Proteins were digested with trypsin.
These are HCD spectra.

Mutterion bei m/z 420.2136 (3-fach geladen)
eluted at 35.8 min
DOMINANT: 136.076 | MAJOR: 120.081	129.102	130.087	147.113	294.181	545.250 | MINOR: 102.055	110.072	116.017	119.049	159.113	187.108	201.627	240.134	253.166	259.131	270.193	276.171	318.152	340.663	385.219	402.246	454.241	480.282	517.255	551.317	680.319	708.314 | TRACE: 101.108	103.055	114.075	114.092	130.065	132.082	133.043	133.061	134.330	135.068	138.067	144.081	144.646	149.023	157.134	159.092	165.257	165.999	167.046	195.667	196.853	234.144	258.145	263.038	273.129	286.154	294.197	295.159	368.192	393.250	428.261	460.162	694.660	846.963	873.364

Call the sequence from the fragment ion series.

The neutral mass is 1257.619 Da for the 3+ precursor at m/z 420.2136.

y ladder (C-terminus first), start = water + proton (19.018):
y1 147.113: +128.095 = K
y2 294.181: +147.068 = F
y3 393.250: +99.069 = V
y4 480.282: +87.032 = S
y5 551.317: +71.035 = A
Interval from the last y ion to the full peptide (MH+): 707.31 = a gap (residues unknown)

b ladder (N-terminus first), start = proton (1.007):
b2 270.193: +269.186 = a gap that may be L/I + R (this step gives no order)
b3 385.219: +115.026 = D
b4 545.250: +160.031 = C(+57.02)
b5 708.314: +163.064 = Y

From these steps alone: [269.186 Da]DC[Carbamidomethyl]YASVFK.

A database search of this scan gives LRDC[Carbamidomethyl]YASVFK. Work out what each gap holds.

- LR: calculated 269.185, observed 269.186
Total: 1257.618 Da calculated, 1257.619 Da from the precursor.

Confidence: 99%
Peak identities:
101.108 → immonium K
120.081 → immonium F
129.102 → y1-H2O+
130.087 → y1-NH3+
133.043 → immonium C(cam)
136.076 → immonium Y
147.113 → y1+
159.113 → int SV-CO
187.108 → int SV
240.134 → int ASV-H2O
253.166 → b2-NH3+
258.145 → int ASV
270.193 → b2+
273.129 → b4++
276.171 → y2-H2O+
294.181 → y2+
368.192 → b3-NH3+
385.219 → b3+
393.250 → y3+
480.282 → y4+
517.255 → a4+
545.250 → b4+
551.317 → y5+
680.319 → a5+
708.314 → b5+